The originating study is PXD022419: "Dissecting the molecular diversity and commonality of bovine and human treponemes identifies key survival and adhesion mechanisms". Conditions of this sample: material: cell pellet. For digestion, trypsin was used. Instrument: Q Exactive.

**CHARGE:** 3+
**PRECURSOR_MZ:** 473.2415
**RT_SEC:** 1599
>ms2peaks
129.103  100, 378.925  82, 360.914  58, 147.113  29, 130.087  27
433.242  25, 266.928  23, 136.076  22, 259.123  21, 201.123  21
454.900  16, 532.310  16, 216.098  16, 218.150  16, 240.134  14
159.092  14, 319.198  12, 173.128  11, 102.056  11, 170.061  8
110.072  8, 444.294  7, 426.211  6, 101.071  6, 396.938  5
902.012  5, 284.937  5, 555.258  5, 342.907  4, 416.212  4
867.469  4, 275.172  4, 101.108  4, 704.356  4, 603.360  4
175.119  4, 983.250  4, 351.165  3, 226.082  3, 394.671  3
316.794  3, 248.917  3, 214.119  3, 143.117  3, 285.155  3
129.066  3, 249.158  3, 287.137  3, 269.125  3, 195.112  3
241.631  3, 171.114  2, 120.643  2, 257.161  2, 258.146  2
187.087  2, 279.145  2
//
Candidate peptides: {"EKWEQNAVNTAK": "99%"}
Formula: C61H96N18O21; Calculated mass: 1416.6997 Da; Matched intensity: 47%; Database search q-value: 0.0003
Labelled peaks: 101.071 imm(Q), 101.108 imm(K), 102.056 a1, 129.103 y1-H2O, 130.087 y1-NH3, 147.113 y1, 159.092 imm(W), 201.123 y2-NH3, 218.150 y2, 240.134 b2-H2O, 258.146 b2, 285.155 int(NAV), 287.137 b4^2, 319.198 y3, 351.165 b5^2, 416.212 y4-NH3, 426.211 b3-H2O, 433.242 y4, 532.310 y5, 555.258 b4-H2O